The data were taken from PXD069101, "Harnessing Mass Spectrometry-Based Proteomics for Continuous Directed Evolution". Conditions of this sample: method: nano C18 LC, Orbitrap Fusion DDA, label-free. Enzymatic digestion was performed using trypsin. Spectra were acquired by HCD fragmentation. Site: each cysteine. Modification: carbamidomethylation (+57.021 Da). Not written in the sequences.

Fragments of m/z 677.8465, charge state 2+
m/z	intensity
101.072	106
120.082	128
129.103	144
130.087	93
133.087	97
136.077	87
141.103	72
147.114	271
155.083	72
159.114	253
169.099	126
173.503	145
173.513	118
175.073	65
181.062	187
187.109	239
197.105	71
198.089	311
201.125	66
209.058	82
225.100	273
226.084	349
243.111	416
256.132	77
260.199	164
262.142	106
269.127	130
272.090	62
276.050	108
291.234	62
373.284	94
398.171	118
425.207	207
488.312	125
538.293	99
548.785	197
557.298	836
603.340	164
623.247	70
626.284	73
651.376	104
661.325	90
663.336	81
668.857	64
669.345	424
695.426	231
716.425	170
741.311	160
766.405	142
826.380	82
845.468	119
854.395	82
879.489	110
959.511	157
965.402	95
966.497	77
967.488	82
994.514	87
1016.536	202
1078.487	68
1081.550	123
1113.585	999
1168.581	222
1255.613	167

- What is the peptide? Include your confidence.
  1) VSSSDLDLLYDK: confident

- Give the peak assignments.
  y1-H2O at 129.103, y1-NH3 at 130.087, imm Y at 136.077, y1 at 147.114, a2 at 159.114, b2-H2O at 169.099, b2 at 187.109, b3-H2O at 256.132, y2 at 262.142, y3 at 425.207, y4 at 538.293, y5 at 651.376, y6 at 766.405, y7 at 879.489, y8 at 994.514, y9 at 1081.550, y10 at 1168.581, y11 at 1255.613

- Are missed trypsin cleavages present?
  Zero missed sites.